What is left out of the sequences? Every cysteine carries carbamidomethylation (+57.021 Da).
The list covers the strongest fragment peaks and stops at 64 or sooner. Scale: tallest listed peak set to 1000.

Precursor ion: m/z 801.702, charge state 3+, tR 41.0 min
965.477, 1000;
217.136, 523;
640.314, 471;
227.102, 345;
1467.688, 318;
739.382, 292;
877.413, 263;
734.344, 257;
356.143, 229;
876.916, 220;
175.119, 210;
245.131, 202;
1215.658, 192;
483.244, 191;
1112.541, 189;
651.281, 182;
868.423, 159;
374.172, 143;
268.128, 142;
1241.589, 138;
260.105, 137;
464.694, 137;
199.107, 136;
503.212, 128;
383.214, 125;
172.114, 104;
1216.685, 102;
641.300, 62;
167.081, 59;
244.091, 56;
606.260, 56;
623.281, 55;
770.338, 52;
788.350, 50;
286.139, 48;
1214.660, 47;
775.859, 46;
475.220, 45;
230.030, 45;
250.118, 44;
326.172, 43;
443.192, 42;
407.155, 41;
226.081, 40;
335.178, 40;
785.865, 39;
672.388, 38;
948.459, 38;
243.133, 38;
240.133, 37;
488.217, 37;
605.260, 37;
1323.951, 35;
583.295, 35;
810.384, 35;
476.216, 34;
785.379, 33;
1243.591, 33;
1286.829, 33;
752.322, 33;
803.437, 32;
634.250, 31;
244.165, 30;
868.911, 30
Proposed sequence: MLENYPSTPEEFPEVGAEAHR
Estimated confidence: 0.99
Not ruled out: none in contention
Calculated mass: 2402.0849 Da
Backbone bonds with an ion: 14 of 20
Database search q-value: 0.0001
Protein match: S1/P1 nuclease (TGGT1_285180, S7UNX2)
Neutral mass: 2402.084 Da
Order taken from the database: M1-L2, P6-T8, P9-E10, A17-E18, A19-H20
Peak assignments: 965.477 -> y9, 217.136 -> a2, 640.314 -> y6, 227.102 -> PE internal, 1467.688 -> y13, 739.382 -> y7, 877.413 -> y16++ iso1, 734.344 -> y13++, 356.143 -> PEE internal, 876.916 -> y16++, 175.119 -> y1, 245.131 -> b2, 483.244 -> y9++, 1112.541 -> y10, 651.281 -> b5, 868.423 -> y8, 374.172 -> b3, 268.128 -> PST-H2O internal, 1241.589 -> y11, 199.107 -> TP internal, 503.212 -> PEEF internal, 383.214 -> y3, 244.091 -> EN internal, 623.281 -> y6-NH3, 286.139 -> PST internal, 775.859 -> y14-H2O++, 326.172 -> PEV internal, 407.155 -> ENY internal, 226.081 -> EN-H2O internal, 948.459 -> y9-NH3, 243.133 -> LE internal, 488.217 -> b4, 583.295 -> y5, 634.250 -> b5-NH3

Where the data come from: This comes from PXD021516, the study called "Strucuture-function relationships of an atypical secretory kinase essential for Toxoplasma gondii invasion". Taxon: Toxoplasma gondii GT1. Toxoplasma gondii tachyzoites with the rhoptry kinase RON13 knocked down were compared with parental parasites. RON4 was immunoprecipitated and analysed by mass spectrometry to study the RON complex. The study aims to show how RON13 affects phosphorylation and invasion. RON4 immunoprecipitate run into SDS-PAGE gel, in-gel trypsin digestion, nanoLC (Easy nLC 1000, C18) on Q Exactive Plus Orbitrap. Protease for the digest: trypsin. The experiment used Q Exactive Plus as its mass spectrometer.